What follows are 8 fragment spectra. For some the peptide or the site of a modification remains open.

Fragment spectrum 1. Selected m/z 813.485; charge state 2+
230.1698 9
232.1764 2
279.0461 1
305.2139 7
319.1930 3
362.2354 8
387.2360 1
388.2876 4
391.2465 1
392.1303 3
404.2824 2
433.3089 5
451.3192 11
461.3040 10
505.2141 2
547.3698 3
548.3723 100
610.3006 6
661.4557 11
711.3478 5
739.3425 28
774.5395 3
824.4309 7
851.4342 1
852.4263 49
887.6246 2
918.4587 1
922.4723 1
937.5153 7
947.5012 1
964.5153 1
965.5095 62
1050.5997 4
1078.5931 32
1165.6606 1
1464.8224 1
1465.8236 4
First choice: [+304.2071]-GVC[+45.9877]ELLIPK[+304.2071] (confidence 90%)
Ions assigned:
279.0461 → C[+45.9877]E internal
305.2139 → intact tag
362.2354 → b1
392.1303 → C[+45.9877]EL internal
433.3089 → a2
451.3192 → y1
461.3040 → b2
505.2141 → C[+45.9877]ELL internal
548.3723 → y2
610.3006 → b3
661.4557 → y3
711.3478 → a4
739.3425 → b4
774.5395 → y4
824.4309 → a5
852.4263 → b5
887.6246 → y5
937.5153 → a6
947.5012 → b6-H2O
965.5095 → b6
1050.5997 → a7
1078.5931 → b7
1165.6606 → y7

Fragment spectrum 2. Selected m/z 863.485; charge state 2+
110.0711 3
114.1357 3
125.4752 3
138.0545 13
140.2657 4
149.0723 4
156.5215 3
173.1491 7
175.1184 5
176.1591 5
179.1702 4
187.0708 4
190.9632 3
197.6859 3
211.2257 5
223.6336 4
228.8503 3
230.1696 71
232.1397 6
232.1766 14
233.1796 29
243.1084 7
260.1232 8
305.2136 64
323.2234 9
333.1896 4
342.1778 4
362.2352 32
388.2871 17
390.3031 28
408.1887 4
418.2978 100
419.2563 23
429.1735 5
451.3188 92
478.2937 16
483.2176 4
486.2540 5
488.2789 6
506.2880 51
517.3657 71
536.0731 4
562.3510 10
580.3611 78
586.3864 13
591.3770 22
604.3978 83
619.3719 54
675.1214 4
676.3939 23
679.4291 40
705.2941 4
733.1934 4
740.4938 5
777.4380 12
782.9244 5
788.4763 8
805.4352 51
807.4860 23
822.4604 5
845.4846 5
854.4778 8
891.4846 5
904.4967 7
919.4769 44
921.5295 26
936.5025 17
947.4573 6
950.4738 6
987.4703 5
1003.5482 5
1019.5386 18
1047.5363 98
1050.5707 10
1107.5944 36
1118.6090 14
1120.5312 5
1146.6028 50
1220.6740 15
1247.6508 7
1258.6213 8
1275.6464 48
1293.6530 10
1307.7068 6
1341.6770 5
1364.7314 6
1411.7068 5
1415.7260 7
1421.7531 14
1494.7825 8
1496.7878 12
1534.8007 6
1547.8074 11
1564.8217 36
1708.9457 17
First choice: [TMTpro]-GGSLGENQVEK[TMTpro] (confidence 99%)
Ions assigned:
187.0708 → GE internal
243.1084 → NQ internal
305.2136 → intact tag
342.1778 → NQV internal
362.2352 → b1
419.2563 → b2
429.1735 → GENQ internal
451.3188 → y1
478.2937 → a3
488.2789 → b3-H2O
506.2880 → b3
562.3510 → y2-H2O
580.3611 → y2
591.3770 → a4
619.3719 → b4
676.3939 → b5
679.4291 → y3
777.4380 → a6
805.4352 → b6
807.4860 → y4
854.4778 → precursor-H2O(2+)
891.4846 → a7
904.4967 → y5-NH3
919.4769 → b7
921.5295 → y5
1019.5386 → a8
1047.5363 → b8
1050.5707 → y6
1107.5944 → y7
1118.6090 → a9
1146.6028 → b9
1220.6740 → y8
1247.6508 → a10
1258.6213 → b10-NH3
1275.6464 → b10
1307.7068 → y9
1364.7314 → y10

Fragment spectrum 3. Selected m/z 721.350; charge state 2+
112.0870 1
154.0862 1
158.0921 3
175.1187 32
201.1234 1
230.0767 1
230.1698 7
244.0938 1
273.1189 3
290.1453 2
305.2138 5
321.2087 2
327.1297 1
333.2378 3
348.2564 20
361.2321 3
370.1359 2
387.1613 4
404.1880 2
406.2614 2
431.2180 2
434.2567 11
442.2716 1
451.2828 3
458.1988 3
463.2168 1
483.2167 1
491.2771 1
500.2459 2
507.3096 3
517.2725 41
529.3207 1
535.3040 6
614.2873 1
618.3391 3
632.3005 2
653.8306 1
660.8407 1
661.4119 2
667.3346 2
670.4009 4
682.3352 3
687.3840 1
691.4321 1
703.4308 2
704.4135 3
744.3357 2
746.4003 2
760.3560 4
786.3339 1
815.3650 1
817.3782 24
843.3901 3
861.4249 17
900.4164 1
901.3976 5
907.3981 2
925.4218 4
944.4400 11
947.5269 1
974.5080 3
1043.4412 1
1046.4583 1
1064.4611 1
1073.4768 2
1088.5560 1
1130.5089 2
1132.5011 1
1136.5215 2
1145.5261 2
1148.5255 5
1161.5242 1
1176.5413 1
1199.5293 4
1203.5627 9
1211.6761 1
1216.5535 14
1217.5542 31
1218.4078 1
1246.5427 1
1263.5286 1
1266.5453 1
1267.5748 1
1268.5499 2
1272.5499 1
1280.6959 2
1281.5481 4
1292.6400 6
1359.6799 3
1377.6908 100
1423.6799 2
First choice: [TMTpro]-ETM[Oxidation]QDLNDR (confidence 99%)
Ions assigned:
112.0870 → imm. R-NH3
158.0921 → y1-NH3
175.1187 → y1
273.1189 → y2-NH3
290.1453 → y2
305.2138 → intact tag
387.1613 → y3-NH3
404.1880 → y3
406.2614 → a1
434.2567 → b1
500.2459 → y4-NH3
507.3096 → a2
517.2725 → y4
535.3040 → b2
614.2873 → y5-H2O
618.3391 → b3-CH4SO
632.3005 → y5
682.3352 → b3
746.4003 → b4-CH4SO
760.3560 → y6
843.3901 → y7-CH4SO
861.4249 → b5-CH4SO
907.3981 → y7
925.4218 → b5
944.4400 → y8-CH4SO
974.5080 → b6-CH4SO
1088.5560 → b7-CH4SO
1267.5748 → b8

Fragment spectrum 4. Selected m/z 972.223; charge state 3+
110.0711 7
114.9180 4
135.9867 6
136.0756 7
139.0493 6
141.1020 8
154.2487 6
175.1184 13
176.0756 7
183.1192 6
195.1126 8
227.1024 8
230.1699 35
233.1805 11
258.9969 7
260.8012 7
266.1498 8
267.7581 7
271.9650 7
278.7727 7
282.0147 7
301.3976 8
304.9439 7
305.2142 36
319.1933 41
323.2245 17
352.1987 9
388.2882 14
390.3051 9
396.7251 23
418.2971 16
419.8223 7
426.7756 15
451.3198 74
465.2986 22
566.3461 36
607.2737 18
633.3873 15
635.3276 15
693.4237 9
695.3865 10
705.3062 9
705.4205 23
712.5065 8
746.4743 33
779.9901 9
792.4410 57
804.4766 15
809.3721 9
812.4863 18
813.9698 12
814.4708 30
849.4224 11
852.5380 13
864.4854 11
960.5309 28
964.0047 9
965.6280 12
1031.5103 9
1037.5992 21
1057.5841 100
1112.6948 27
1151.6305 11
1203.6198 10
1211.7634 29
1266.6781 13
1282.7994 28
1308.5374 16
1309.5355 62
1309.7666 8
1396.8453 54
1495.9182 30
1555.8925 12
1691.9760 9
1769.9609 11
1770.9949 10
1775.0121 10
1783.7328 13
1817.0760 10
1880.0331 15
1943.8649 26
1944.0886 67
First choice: [TMTpro]-K[TMTpro]DLFVANVQSFPPAPEDK[TMTpro] (confidence 99%)
Ions assigned:
266.1498 → PPA internal
305.2142 → intact tag
396.7251 → y4(2+)
426.7756 → b2(2+)
451.3198 → y1
566.3461 → y2
607.2737 → PPAPED internal
633.3873 → b6-NH3(2+)
695.3865 → y3
792.4410 → y4
812.4863 → b9(2+)
852.5380 → b2
960.5309 → y6
965.6280 → b3
1057.5841 → y7
1112.6948 → b4
1211.7634 → b5
1282.7994 → b6
1396.8453 → b7
1495.9182 → b8

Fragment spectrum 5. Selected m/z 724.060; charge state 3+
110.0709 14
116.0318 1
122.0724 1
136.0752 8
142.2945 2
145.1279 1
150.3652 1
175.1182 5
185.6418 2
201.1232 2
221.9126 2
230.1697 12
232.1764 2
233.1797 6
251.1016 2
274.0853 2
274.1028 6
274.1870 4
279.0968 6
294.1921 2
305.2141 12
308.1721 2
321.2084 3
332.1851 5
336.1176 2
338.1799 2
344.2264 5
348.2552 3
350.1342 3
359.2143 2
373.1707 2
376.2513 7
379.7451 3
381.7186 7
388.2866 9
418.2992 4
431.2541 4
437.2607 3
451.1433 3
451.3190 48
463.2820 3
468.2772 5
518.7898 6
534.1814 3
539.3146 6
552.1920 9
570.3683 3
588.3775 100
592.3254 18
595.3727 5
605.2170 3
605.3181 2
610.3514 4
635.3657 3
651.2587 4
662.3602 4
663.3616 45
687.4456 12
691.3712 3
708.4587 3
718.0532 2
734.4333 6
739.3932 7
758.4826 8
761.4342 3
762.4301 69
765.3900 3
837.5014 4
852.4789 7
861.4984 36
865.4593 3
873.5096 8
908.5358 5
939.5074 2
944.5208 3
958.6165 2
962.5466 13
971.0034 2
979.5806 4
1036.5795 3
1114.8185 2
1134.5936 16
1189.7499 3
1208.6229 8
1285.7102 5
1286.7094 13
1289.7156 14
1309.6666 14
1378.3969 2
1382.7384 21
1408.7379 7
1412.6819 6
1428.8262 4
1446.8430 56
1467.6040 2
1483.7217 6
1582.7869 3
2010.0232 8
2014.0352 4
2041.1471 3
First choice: [TMTpro]-ASEAVVTGDYDAVHK[TMTpro] (confidence 99%)
Ions assigned:
110.0709 → imm. H
136.0752 → imm. Y
201.1232 → VT internal
251.1016 → DY-CO internal
274.1028 → TGD internal
279.0968 → DY internal
305.2141 → intact tag
308.1721 → AVH internal
336.1176 → GDY internal
344.2264 → y3(2+)
348.2552 → a1
350.1342 → YDA internal
373.1707 → VTGD internal
376.2513 → b1
379.7451 → y4(2+)
437.2607 → y5(2+)
451.1433 → GDYD internal
451.3190 → y1
463.2820 → b2
518.7898 → y6(2+)
570.3683 → y2-H2O
588.3775 → y2
592.3254 → b3
635.3657 → a4
663.3616 → b4
687.4456 → y3
718.0532 → precursor-H2O(3+)
734.4333 → a5
758.4826 → y4
762.4301 → b5
861.4984 → b6
873.5096 → y5
962.5466 → b7
1036.5795 → y6
1134.5936 → b9
1208.6229 → y8
1309.6666 → y9
1408.7379 → y10
1412.6819 → b11
1483.7217 → b12
1582.7869 → b13

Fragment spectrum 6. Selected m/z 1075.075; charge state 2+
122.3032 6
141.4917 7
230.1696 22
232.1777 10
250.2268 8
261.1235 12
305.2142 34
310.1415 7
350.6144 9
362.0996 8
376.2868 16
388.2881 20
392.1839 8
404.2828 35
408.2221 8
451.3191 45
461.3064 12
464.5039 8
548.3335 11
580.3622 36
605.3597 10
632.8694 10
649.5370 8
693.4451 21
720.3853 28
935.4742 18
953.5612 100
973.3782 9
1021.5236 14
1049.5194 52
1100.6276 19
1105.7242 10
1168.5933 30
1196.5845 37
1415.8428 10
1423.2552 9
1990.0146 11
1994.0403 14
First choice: [TMTpro]-VGSGDTNNFPYLEK[TMTpro] (confidence 99%)
Ions assigned:
261.1235 → PY internal
305.2142 → intact tag
376.2868 → a1
404.2828 → b1
451.3191 → y1
461.3064 → b2
548.3335 → b3
580.3622 → y2
605.3597 → b4
693.4451 → y3
720.3853 → b5
935.4742 → b7
953.5612 → y5
1021.5236 → a8
1049.5194 → b8
1100.6276 → y6
1168.5933 → a9
1196.5845 → b9

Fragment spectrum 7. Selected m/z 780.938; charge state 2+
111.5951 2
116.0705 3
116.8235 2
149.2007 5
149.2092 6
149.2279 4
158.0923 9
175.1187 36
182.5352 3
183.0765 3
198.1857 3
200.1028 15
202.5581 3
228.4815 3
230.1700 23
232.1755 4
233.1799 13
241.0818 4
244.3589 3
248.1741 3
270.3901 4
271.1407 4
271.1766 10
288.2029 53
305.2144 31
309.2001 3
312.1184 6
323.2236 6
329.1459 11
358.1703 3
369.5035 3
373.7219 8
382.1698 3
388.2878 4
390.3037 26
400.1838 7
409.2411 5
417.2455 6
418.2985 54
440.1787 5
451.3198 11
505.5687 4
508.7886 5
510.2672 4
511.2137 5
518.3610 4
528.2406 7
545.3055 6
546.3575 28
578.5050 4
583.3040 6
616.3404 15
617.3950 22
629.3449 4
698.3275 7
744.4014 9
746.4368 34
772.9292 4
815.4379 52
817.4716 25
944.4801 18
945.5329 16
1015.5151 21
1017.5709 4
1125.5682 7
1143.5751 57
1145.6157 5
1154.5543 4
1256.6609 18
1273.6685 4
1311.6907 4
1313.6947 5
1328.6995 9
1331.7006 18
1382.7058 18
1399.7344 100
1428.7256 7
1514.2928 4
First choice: [TMTpro]-LQAEAQAQELR (confidence 99%)
Ions assigned:
158.0923 → y1-NH3
175.1187 → y1
200.1028 → QA internal
271.1407 → AQA internal
271.1766 → y2-NH3
288.2029 → y2
305.2144 → intact tag
329.1459 → QAE internal
390.3037 → a1
400.1838 → QAEA internal
417.2455 → y3
418.2985 → b1
518.3610 → a2
545.3055 → y4
546.3575 → b2
616.3404 → y5
617.3950 → b3
744.4014 → y6
746.4368 → b4
815.4379 → y7
817.4716 → b5
944.4801 → y8
945.5329 → b6
1015.5151 → y9
1125.5682 → y10-H2O
1143.5751 → y10
1273.6685 → b9

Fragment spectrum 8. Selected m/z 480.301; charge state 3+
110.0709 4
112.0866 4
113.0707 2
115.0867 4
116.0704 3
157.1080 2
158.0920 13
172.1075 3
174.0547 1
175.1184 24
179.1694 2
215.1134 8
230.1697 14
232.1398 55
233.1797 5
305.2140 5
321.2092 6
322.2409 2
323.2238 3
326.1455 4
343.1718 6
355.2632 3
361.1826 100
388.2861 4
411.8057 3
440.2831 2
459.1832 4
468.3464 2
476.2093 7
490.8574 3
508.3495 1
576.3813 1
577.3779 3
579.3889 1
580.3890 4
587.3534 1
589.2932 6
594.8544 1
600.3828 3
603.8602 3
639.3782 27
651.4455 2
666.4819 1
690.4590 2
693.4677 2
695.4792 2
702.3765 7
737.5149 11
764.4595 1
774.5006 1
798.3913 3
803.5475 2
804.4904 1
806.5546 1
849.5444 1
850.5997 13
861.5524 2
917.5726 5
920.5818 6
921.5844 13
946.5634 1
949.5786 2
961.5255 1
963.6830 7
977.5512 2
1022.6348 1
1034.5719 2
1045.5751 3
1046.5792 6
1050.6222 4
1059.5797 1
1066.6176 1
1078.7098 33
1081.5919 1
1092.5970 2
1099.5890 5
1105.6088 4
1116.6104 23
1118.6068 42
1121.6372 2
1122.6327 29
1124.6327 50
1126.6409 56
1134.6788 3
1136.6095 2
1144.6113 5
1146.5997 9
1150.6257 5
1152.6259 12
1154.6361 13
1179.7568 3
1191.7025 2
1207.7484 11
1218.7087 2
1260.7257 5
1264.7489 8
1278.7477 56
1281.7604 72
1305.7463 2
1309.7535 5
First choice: [TMTpro]-K[TMTpro]LLDEGR (confidence 50%); or [TMTpro]-K[TMTpro]LIDEGR (confidence 50%)
Leucine and isoleucine cannot be told apart here.
Ions assigned for the leading candidate:
112.0866 → imm. R-NH3
157.1080 → y1-H2O
158.0920 → y1-NH3
175.1184 → y1
215.1134 → y2-NH3
232.1398 → y2
305.2140 → intact tag
343.1718 → y3-H2O
361.1826 → y3
459.1832 → y4-NH3
476.2093 → y4
589.2932 → y5
702.3765 → y6
737.5149 → b1
850.5997 → b2
963.6830 → b3
1078.7098 → b4
1179.7568 → a5
1207.7484 → b5

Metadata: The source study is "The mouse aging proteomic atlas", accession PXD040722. Derived from Mus musculus. Protease used: trypsin. MS used: Orbitrap Fusion Lumos.